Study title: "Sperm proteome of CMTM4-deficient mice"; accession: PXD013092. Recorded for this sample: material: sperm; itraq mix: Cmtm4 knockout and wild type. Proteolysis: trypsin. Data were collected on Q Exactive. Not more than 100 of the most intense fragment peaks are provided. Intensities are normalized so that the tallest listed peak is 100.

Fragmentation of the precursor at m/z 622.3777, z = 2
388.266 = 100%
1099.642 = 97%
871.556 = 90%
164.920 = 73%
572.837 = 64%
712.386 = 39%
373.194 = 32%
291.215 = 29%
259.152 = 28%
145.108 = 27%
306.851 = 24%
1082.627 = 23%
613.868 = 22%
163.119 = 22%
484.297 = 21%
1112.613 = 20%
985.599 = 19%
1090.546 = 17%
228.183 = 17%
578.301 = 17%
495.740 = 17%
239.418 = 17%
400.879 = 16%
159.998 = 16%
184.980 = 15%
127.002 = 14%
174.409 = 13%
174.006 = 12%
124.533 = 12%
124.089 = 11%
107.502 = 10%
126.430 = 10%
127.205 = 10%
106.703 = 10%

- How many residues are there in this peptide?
  Number of residues: 7.

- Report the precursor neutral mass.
  1242.741 Da, the result of (m/z minus 1.00728) times 2.

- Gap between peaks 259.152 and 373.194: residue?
  Gap: 114.042 | Match: asparagine (N) | Residue mass: 114.043

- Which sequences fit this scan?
  [iTRAQ4plex]-NNPNK[iTRAQ4plex]PK[iTRAQ4plex] (confidence 90%)

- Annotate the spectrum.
  291.22: y1
388.27: y2
871.56: y5
985.60: y6
259.15: b1
373.19: b2
613.87: prec-NH3++
484.30: internal PNK[iTRAQ4plex]
145.11: cleaved tag

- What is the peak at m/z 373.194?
  The signal at m/z 373.194 corresponds to b2, namely the first 2 residues (NN), charge 1+.

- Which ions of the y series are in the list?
  y1, y2, y5 and y6.

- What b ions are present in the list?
  b1 and b2.